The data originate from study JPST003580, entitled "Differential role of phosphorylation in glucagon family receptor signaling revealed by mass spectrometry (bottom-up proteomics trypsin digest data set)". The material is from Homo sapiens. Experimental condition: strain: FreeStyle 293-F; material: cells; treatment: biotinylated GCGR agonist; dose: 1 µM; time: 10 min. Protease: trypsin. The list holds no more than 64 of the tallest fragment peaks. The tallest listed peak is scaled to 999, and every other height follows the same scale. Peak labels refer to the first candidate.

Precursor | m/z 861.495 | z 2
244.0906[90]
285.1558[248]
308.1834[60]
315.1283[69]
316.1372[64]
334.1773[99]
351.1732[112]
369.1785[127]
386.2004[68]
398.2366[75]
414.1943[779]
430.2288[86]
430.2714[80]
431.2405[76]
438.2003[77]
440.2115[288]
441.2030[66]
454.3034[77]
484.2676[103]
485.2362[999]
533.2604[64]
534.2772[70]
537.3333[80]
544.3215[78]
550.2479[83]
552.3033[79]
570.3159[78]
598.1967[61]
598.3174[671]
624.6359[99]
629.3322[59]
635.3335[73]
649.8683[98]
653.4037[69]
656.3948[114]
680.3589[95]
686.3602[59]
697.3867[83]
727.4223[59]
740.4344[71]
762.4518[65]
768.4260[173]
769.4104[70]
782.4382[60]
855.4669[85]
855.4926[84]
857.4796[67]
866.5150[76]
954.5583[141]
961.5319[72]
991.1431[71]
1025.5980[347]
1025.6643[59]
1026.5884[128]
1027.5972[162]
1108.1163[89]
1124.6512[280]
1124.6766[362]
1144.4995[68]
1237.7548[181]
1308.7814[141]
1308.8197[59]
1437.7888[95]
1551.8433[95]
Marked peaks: y4 430.2288, y6 656.3948, y7 727.4223, y8 855.4926, y9 954.5583, y10 1025.5980, y11 1124.6766, y12 1237.7548, y13 1308.7814, b2 285.1558, b3 414.1943, b4 485.2362, b5 598.3174, b6 697.3867, b7 768.4260, b6-NH3 680.3589, a3 386.2004, internal NE 244.0906, internal NEA 315.1283, internal VAVQ 398.2366
Peptide candidates:
  [+57.0215]-INEAIVAVQAIIADPK - moderate
Precursor neutral mass: 1720.975 Da